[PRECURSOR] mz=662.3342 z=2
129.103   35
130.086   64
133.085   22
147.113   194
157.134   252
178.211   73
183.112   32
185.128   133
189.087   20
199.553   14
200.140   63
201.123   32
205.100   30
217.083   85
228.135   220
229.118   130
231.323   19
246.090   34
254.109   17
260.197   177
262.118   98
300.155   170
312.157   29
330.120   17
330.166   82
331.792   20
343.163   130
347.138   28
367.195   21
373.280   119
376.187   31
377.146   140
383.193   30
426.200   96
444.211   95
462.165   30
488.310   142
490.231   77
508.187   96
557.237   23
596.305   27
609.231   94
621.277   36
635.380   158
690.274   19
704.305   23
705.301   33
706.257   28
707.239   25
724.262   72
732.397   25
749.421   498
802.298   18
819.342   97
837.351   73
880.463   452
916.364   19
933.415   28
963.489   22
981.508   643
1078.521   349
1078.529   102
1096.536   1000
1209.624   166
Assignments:
147.113: y1 +K
260.197: y2 +L
373.280: y3 +I
488.310: y4 +D
635.380: y5 +F
749.421: y6 +N
880.463: y7 +M
981.508: y8 +T
1096.536: y9 +D
1209.624: y10 +L
228.135: b2 +(+43.01)-AL
343.163: b3 +D
444.211: b4 +T
129.103: y1-H2O
130.086: y1-NH3
732.397: y6-NH3
963.489: y8-H2O
1078.521: y9-H2O
596.305: y10-H2O^2
426.200: b4-H2O
557.237: b5-H2O
819.342: b7-NH3
200.140: a2
189.087: internal DT-CO
201.123: internal LD-CO
217.083: internal DT
229.118: internal LD
246.090: internal MN
262.118: internal NF
312.157: internal LDT-H2O
330.166: internal LDT
347.138: internal TMN
376.187: internal FDI
377.146: internal NFD
462.165: internal DTMN
490.231: internal NFDI
508.187: internal MNFD
Suggested sequence: (+43.01)-ALDTMNFDILK (85%) / something else (15%)
Modified residues: carbamylation on the N-terminus
Chemical formula: C58H94N14O19S
Monoisotopic mass: 1322.6540 Da
Matched intensity: 80%
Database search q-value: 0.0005
From protein: Polyadenylate-binding protein (LOC113496349, A0A7E5VT50)
Measured neutral mass: 1322.654 Da
Residues whose order the peaks leave open: none

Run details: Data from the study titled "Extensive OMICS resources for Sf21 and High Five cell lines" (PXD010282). The study's record names Spodoptera frugiperda and Trichoplusia ni. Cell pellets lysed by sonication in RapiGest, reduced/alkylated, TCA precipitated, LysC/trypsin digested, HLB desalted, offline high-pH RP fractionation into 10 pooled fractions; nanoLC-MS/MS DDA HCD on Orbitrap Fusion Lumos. Sample conditions: strain: High Five; material: cells; extract: tryptic peptides, high pH reversed-phase prefractionated; method: MaxQuant Andromeda peak list, HCD FTMS. Enzyme: trypsin. Fragment peaks have been charge-reduced to 1+ wherever their charge could be determined.